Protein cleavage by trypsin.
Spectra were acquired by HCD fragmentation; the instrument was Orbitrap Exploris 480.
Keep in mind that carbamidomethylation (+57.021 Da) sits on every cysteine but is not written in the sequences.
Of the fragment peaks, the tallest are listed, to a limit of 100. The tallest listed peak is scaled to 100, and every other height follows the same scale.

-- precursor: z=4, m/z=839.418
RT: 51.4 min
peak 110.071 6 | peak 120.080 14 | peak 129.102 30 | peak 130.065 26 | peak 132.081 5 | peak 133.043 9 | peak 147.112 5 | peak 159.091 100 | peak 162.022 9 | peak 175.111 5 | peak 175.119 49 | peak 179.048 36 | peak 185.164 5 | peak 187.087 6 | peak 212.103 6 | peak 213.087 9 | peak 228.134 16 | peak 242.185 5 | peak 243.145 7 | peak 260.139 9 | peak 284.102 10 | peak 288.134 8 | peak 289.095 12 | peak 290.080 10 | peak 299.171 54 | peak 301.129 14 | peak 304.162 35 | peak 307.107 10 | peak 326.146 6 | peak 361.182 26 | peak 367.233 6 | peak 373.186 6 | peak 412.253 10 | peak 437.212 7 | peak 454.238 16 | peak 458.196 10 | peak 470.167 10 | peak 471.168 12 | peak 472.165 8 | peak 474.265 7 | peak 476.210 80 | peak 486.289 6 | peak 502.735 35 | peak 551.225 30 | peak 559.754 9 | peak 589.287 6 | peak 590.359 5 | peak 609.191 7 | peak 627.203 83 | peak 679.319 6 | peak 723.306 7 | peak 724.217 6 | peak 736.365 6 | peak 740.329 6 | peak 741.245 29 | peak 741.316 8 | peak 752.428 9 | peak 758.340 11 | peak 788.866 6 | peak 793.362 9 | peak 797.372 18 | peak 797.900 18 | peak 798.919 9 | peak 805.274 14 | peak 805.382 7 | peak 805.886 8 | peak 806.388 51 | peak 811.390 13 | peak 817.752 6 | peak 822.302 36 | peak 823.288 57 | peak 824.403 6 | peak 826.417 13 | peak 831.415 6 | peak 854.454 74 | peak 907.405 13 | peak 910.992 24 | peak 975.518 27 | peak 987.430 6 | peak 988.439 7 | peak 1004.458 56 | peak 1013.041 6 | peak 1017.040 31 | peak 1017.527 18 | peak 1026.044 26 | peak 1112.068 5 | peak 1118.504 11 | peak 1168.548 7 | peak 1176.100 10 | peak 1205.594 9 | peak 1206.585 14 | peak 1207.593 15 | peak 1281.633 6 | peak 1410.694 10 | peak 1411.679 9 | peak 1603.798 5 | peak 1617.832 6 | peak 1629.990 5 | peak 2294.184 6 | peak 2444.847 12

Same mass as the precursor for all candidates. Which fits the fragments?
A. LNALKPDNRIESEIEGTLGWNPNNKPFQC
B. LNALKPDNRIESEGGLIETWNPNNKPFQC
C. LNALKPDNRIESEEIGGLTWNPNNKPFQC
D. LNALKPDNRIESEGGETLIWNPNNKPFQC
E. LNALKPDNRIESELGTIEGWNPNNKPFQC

(B)
A count of matched b and y ions gives 17 for A, 21 for B, 18 for C, 18 for D and 17 for E.

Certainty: very strong
Identified fragments: 120.080 F immonium, 133.043 C(cam) immonium, 159.091 W immonium, 179.048 y_1, 228.134 b_2, 289.095 y_2-H2O, 290.080 y_2-NH3, 299.171 b_3, 307.107 y_2, 326.146 internal NPN, 373.186 internal PFQ, 412.253 b_4, 454.238 internal PNNK, 502.735 y_8++, 551.225 y_4, 559.754 y_9++, 679.319 y_5, 752.428 b_7, 793.362 y_6, 797.900 b_15++, 854.454 b_16++, 907.405 y_7, 910.992 b_17++, 975.518 b_18++, 987.430 y_8-NH3, 988.439 y_8-NH3 isotope, 1004.458 y_8, 1017.040 b_19-H2O++, 1017.527 b_19-NH3++, 1026.044 b_19++, 1118.504 y_9, 1176.100 b_21++, 1281.633 b_23++